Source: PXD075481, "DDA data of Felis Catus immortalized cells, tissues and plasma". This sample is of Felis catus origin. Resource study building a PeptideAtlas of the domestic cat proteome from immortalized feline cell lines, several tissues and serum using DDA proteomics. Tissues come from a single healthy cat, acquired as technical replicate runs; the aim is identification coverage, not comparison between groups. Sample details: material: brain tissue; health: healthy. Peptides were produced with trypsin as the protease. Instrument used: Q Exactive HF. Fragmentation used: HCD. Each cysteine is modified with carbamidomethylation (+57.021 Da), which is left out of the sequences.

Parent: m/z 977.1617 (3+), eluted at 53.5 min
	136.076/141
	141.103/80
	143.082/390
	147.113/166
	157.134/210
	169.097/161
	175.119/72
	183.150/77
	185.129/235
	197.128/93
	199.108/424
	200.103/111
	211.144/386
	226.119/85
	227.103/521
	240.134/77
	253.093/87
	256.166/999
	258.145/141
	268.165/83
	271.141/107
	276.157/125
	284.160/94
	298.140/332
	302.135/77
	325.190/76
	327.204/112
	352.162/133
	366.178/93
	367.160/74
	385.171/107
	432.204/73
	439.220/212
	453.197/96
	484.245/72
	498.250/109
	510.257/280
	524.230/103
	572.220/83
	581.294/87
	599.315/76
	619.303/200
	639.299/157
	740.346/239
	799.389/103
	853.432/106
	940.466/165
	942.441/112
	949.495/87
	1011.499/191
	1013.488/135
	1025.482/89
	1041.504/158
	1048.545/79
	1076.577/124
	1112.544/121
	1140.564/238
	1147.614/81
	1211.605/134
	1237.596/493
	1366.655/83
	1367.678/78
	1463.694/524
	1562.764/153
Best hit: AALAGGTTM(+15.99)IIDHVVPEPEASLTEAYEK [99%]
Modifications: oxidation on M9 | Molecular formula: C128H205N31O45S | Calculated monoisotopic mass: 2928.4427 Da | Bonds covered: 15 of 27 | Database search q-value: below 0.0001
Peaks accounted for:
* 136.076 = Imm-Y
* 143.082 = b2
* 147.113 = y1
* 157.134 = int AL-CO
* 185.129 = int AL
* 197.128 = int VP
* 199.108 = int PE-CO
* 227.103 = int PE
* 253.093 = int DH
* 256.166 = b3
* 258.145 = y2-H2O
* 276.157 = y2
* 298.140 = int PEA
* 302.135 = int TEA
* 327.204 = b4
* 352.162 = int DHV
* 366.178 = int IDH
* 385.171 = int PEAS
* 439.220 = y3
* 453.197 = int PEPE
* 510.257 = y4
* 619.303 = y11²⁺
* 639.299 = y5
* 740.346 = y6
* 853.432 = y7
* 940.466 = y8
* 1011.499 = y9
* 1237.596 = y11
* 1463.694 = y13
* 1562.764 = y14